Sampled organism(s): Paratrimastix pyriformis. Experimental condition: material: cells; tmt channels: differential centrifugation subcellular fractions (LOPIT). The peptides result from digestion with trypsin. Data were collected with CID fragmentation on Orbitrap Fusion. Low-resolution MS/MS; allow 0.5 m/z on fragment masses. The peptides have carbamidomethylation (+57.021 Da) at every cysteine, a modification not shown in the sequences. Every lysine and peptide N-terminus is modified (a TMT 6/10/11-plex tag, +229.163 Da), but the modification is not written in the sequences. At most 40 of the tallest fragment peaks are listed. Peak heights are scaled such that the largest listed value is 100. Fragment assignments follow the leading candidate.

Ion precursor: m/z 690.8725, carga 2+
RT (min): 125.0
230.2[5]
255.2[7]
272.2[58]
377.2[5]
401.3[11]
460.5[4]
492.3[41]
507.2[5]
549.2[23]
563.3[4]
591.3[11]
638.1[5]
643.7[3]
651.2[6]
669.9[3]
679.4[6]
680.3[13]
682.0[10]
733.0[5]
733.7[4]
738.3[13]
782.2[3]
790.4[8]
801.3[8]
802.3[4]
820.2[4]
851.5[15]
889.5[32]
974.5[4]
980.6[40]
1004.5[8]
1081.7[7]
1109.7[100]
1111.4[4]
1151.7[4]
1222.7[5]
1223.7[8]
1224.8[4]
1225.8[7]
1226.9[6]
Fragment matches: y2-17 (255.2) | y2 (272.2) | b1 (377.2) | y3 (401.3) | b2 (492.3) | a3 (563.3) | b3 (591.3) | prec-18^2 (682.0) | b4 (738.3) | y6 (790.4) | b5 (851.5) | y7 (889.5) | b6 (980.6) | y8 (1004.5) | b7 (1109.7)
Candidate sequences:
#1 FDVFLEEPR, 0.99
Molecular formula: C62[13C]4H98N13[15N]O18; Precursor mass error: +1.2 ppm; Backbone bonds with an ion: 7 of 8; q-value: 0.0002; Observed mass: 1379.730 Da; Order not fixed by the main ion series: P8-R9